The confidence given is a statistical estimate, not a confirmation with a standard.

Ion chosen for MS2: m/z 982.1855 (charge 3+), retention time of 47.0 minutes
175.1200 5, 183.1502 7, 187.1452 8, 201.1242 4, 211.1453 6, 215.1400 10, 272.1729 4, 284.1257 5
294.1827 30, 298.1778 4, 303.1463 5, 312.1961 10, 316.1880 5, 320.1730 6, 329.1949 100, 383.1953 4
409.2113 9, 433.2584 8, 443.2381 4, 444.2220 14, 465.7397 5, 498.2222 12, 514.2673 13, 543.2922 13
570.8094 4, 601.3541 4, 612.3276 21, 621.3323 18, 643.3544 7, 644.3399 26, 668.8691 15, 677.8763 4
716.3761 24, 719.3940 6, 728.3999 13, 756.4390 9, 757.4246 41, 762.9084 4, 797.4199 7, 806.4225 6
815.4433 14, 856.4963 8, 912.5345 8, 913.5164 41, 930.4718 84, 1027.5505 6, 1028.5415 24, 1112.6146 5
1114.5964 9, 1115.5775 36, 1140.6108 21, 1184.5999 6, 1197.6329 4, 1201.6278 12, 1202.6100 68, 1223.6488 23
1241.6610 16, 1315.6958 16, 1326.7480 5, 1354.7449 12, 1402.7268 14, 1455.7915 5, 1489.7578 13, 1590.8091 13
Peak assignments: y1 +R (175.1200), y2 +P (272.1729), y3 +G (329.1949), y4 +N[+0.9840] (444.2220), y5 +V (543.2922), y6 +T (644.3399), y7 +L (757.4246), y8 +V (856.4963), y9 +G (913.5164), y10 +D (1028.5415), y11 +S (1115.5775), y12 +S (1202.6100), y13 +L (1315.6958), y14 +S (1402.7268), y15 +S (1489.7578), y16 +T (1590.8091), b2 +YR (320.1730), b3 +I (433.2584), b5 +PA (601.3541), b6 +D (716.3761), b7 +V (815.4433), b8 +D (930.4718), b8++ (465.7397), b9++ +P (514.2673), b10 +L (1140.6108), b10++ (570.8094), b11 +T (1241.6610), b11++ (621.3323), b12 +I (1354.7449), b12++ (677.8763), b13 +T (1455.7915), b13++ (728.3999), b23++ (1201.6278), y12-H2O (1184.5999), b2-NH3 (303.1463), b11-H2O (1223.6488), b11-H2O++ (612.3276), b12-H2O++ (668.8691), b13-H2O++ (719.3940), b14-H2O++ (762.9084), b15-H2O++ (806.4225), a10 (1112.6146), a12 (1326.7480), int IP-CO (183.1502), int LT-CO (187.1452), int SL (201.1242), int IP (211.1453), int LT (215.1400), int PAD (284.1257), int PLT-H2O (294.1827), int TIT-H2O (298.1778), int PLT (312.1961), int TIT (316.1880), int PADV (383.1953), int PADVD (498.2222)
Best match: YRIPADVDPLTITSSLSSDGVLTVN[+0.9840]GPR
Chance of being right: 0.99
Modified residues: deamidation on N25; Error: +5.3 ppm; Share of listed intensity explained: 94%; Cleavages seen: 25 of 27; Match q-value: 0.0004; Source protein: Alpha-crystallin B chain (CRYAB, P02511); Protein positions: 122-149; Taxon: Homo sapiens; Measured neutral mass: 2943.535 Da; Order not shown by the fragments: Y1-R2, P4-A5

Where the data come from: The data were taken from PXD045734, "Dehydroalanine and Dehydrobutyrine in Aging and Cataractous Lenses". Taxonomy: Homo sapiens. Conditions of this sample: material: lens fiber cells; extract: urea-insoluble fraction. Peptides were produced with trypsin as the protease. How were the spectra acquired? On Q Exactive, using HCD.